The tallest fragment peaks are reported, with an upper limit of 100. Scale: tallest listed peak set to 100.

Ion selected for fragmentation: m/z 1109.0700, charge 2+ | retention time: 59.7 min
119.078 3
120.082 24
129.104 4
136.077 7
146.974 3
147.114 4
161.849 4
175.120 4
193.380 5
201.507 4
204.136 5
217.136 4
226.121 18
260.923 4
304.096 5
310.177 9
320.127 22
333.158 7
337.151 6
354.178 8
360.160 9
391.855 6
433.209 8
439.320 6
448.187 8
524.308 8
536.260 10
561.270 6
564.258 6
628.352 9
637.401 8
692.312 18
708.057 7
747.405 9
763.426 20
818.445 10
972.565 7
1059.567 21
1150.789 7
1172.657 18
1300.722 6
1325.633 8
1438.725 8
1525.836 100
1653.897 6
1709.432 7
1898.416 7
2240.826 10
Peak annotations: [(147.114, "y1 +K"), (310.177, "y2 +Y"), (524.308, "y4 +TL"), (637.401, "y5 +L"), (972.565, "y8 +TYA"), (1059.567, "y9 +S"), (1172.657, "y10 +L"), (1300.722, "y11 +Q"), (1525.836, "y13 +PQ"), (763.426, "y13^2"), (1653.897, "y14 +Q"), (360.160, "b3 +LMD"), (564.258, "b5 +GF"), (692.312, "b6 +Q"), (129.104, "y1-H2O"), (818.445, "y14-H2O^2"), (217.136, "a2"), (536.260, "a5"), (226.121, "int(QP)"), (304.096, "int(MDG)"), (320.127, "int(DGF)"), (333.158, "int(GFQ)"), (354.178, "int(QPQ)"), (448.187, "int(DGFQ)"), (120.082, "imm F"), (136.077, "imm Y")]
Putative peptide: LMDGFQPQQLSTYALTLYK
Confidence in the match: 0.99
Modifications: none
Chemical formula: C102H157N23O30S
Mass error: +3.0 ppm
Residues the ladder does not order: L1-D3, G4-F5, P7-Q8, T12-A14, T16-L17

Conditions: The sample analysed here came from Homo sapiens. The experiment used HCD for fragmentation.